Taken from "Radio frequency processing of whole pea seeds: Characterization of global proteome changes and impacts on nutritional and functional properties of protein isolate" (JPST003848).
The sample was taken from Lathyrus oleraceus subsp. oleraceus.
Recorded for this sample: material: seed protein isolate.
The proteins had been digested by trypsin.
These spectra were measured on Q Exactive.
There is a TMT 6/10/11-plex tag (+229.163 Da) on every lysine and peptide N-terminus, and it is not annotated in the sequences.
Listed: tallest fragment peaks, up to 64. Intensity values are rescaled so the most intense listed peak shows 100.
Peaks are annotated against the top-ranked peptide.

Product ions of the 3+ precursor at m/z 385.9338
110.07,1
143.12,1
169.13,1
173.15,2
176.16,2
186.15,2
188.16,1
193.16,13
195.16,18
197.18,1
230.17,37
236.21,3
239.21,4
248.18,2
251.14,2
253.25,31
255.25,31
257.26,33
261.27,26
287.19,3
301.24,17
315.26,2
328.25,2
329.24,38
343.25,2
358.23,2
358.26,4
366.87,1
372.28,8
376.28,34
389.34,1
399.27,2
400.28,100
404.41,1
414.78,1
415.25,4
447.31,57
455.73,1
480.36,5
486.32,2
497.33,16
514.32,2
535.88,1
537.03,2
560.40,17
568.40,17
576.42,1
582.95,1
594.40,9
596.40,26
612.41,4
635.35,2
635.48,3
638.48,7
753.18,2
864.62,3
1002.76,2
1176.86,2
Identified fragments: {"y1": 376.28, "y2": 447.31, "y3": 560.40, "b1": 329.24, "b2": 400.28, "b3": 497.33, "b4": 596.40, "y1-H2O": 358.26, "a1": 301.24, "a2": 372.28, "a4": 568.40, "intact tag": 230.17}
Shortlist:
- VAPVIAK - 98%
PTMs: only the fixed ones; Theoretical neutral mass: 1154.7793 Da; Protein: STI1 domain-containing protein (KIW84_042089, A0A9D4XES0); Protein's organism: Pisum sativum; Precursor neutral mass: 1154.780 Da